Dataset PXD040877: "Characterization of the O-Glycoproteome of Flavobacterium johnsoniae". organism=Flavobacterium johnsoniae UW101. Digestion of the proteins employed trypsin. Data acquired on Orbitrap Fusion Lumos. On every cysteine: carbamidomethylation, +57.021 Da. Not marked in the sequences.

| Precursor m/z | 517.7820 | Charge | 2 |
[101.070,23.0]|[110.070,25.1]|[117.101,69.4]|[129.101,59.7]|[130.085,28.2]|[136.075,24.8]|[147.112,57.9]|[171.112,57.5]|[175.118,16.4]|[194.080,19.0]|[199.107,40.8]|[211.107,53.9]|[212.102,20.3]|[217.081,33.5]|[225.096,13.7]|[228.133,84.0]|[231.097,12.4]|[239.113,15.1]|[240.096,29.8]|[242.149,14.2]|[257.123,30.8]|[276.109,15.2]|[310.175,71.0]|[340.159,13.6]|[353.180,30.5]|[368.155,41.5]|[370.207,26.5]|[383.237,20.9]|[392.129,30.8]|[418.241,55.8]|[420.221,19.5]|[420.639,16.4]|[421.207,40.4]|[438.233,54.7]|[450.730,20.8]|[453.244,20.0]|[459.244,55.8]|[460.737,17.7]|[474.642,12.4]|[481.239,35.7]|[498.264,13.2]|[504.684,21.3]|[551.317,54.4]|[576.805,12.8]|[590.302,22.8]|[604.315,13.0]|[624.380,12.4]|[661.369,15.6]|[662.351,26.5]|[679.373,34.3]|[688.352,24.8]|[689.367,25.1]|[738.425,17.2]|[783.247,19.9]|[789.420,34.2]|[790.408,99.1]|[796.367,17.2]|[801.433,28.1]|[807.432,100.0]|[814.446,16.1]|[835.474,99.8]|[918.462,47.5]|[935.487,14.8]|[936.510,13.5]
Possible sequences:
- VQQQIQYK (confidence 99%)
Mods: none
Formula: C46H75N13O14
Matched intensity: 44%
Backbone bonds with an ion: 7 of 7
Protein: histidine kinase (Fjoh_3461, A5FE88)
Residues: 170-177
Taxon: Flavobacterium johnsoniae
Measured neutral mass: 1033.549 Da
Residues whose order the peaks leave open: none
Interpreted peaks: 101.070: imm Q, 129.101: y1-H2O, 130.085: y1-NH3, 136.075: imm Y, 147.112: y1, 211.107: b2-NH3, 228.133: b2, 310.175: y2, 370.207: internal QQI, 420.221: y3-H2O, 421.207: y3-NH3, 438.233: y3, 498.264: internal QQQI, 551.317: y4, 662.351: y5-NH3, 679.373: y5, 790.408: y6-NH3, 807.432: y6, 918.462: y7-NH3, 935.487: y7